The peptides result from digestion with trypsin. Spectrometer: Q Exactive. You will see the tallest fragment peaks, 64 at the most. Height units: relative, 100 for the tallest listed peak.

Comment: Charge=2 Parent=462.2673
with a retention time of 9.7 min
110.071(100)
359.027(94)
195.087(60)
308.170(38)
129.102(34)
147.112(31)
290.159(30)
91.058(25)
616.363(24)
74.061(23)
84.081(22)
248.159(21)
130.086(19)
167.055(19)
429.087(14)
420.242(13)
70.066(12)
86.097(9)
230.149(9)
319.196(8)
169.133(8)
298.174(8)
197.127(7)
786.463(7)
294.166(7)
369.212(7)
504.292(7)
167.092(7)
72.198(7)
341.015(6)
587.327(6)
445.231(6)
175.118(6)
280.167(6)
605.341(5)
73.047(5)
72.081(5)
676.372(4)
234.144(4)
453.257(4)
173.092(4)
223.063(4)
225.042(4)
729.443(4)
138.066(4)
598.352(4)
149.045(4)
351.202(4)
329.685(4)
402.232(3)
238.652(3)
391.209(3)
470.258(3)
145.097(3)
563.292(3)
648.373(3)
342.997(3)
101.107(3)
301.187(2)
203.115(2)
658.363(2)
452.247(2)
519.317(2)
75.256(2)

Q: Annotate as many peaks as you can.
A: 147.112 -> y1 +K | 248.159 -> y2 +T | 319.196 -> y3 +A | 420.242 -> y4 +T | 519.317 -> y5 +V | 616.363 -> y6 +P | 729.443 -> y7 +I | 786.463 -> y8 +G | 195.087 -> b2 +HG | 308.170 -> b3 +I | 203.115 -> b4^2+ +P | 504.292 -> b5 +V | 605.341 -> b6 +T | 676.372 -> b7 +A | 129.102 -> y1-18 | 130.086 -> y1-17 | 230.149 -> y2-18 | 301.187 -> y3-18 | 402.232 -> y4-18 | 598.352 -> y6-18 | 290.159 -> b3-18 | 587.327 -> b6-18 | 294.166 -> b6-18^2+ | 658.363 -> b7-18 | 329.685 -> b7-18^2+ | 167.092 -> a2 | 453.257 -> parent-18^2+ | 145.097 -> internal TA-28 | 169.133 -> internal PV-28 | 173.092 -> internal TA | 197.127 -> internal PV | 280.167 -> internal PVT-18 | 298.174 -> internal PVT | 369.212 -> internal PVTA | 470.258 -> internal PVTAT | 70.066 -> imm. P | 72.081 -> imm. V | 74.061 -> imm. T | 84.081 -> imm. K-17 | 86.097 -> imm. L/I | 101.107 -> imm. K | 110.071 -> imm. H

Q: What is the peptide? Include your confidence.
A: HGIPVTATK (0.99)

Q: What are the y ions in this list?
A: y1, y2, y3, y4, y5, y6, y7 and y8.

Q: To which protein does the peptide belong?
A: Argininosuccinate synthase (argG, A0A0K2G8A9), residues 166 to 174.

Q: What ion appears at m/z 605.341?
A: The peak at m/z 605.341 is b6: the first 6 residues (HGIPVT), charge 1+.

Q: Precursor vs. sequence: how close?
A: Theory gives m/z 462.2691; the error is then -3.9 ppm.